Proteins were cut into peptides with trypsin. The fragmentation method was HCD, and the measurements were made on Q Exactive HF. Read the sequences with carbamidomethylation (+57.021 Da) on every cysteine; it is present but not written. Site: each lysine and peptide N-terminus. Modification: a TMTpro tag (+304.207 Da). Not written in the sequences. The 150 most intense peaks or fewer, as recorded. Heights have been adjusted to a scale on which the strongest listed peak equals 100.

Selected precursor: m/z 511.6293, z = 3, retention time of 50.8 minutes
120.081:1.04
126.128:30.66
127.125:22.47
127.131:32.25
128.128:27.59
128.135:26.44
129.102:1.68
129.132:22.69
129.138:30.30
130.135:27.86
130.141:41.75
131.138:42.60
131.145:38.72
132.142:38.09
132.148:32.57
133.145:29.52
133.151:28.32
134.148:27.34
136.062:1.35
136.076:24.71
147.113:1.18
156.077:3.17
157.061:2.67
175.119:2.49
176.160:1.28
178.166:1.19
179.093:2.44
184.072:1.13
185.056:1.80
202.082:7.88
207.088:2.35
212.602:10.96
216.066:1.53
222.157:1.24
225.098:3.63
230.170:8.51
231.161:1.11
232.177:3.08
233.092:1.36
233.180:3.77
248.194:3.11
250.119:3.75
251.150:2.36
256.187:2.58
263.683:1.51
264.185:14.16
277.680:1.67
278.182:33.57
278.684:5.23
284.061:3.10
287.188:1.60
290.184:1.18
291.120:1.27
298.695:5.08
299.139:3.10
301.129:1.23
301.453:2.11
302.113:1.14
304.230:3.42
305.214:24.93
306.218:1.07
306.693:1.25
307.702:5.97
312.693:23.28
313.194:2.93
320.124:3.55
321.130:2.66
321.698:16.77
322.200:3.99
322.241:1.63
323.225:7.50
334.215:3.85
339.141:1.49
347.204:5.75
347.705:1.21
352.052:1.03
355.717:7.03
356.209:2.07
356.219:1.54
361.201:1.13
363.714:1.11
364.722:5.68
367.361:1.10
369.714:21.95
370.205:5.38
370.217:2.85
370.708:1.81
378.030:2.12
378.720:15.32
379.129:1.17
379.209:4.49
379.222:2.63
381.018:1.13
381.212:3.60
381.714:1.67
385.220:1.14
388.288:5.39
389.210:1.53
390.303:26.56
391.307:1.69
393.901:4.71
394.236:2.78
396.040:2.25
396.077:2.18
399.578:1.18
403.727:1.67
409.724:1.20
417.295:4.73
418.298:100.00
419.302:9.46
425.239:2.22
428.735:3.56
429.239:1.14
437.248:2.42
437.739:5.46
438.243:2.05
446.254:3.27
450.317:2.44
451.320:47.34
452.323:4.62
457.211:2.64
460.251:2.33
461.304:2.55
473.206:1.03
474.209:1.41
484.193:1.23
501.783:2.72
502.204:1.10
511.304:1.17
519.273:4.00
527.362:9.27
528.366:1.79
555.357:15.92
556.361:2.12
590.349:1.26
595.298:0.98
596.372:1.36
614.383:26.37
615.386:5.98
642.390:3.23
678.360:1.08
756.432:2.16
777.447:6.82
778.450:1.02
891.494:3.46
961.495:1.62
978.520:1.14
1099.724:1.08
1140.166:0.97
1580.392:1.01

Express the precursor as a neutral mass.
1531.866 Da = 3 × (m/z − 1.00728).

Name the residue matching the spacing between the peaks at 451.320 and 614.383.
For a gap of 163.063, the match is tyrosine (Y), with residue mass 163.063.

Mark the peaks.
451.320	y1
614.383	y2
777.447	y3
891.494	y4
978.520	y5
418.298	b1
555.357	b2
278.182	b2^2
642.390	b3
321.698	b3^2
756.432	b4
378.720	b4^2
460.251	b5^2
596.372	y2-H2O
437.739	y4-NH3^2
961.495	y5-NH3
312.693	b3-H2O^2
369.714	b4-H2O^2
370.205	b4-NH3^2
390.303	a1
527.362	a2
184.072	internal SN-H2O
202.082	internal SN
207.088	internal HS-H2O
225.098	internal HS
321.130	internal HSN-H2O
339.141	internal HSN
502.204	internal HSNY
136.076	imm Y
305.214	cleaved tag
126.128	reporter ion
127.125	reporter ion
127.131	reporter ion
128.128	reporter ion
128.135	reporter ion
129.132	reporter ion
129.138	reporter ion
130.135	reporter ion
130.141	reporter ion
131.138	reporter ion
131.145	reporter ion
132.142	reporter ion
132.148	reporter ion
133.145	reporter ion
133.151	reporter ion
134.148	reporter ion
278.684	b2^2 13C
306.218	cleaved tag 13C
313.194	b3-H2O^2 13C
322.200	b3^2 13C
370.217	b4-H2O^2 13C
370.708	b4-NH3^2 13C
379.222	b4^2 13C
391.307	a1 13C
419.302	b1 13C
438.243	y4-NH3^2 13C
452.323	y1 13C
528.366	a2 13C
556.361	b2 13C
615.386	y2 13C
778.450	y3 13C

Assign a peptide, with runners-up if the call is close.
  LHSNYYK, 0.99

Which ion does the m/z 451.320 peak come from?
The peak at m/z 451.320 is y1: the last residue (K), charge 1+.

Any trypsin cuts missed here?
No missed sites.

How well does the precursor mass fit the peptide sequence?
Taking 511.6287 as the calculated m/z, the error equals +1.1 ppm.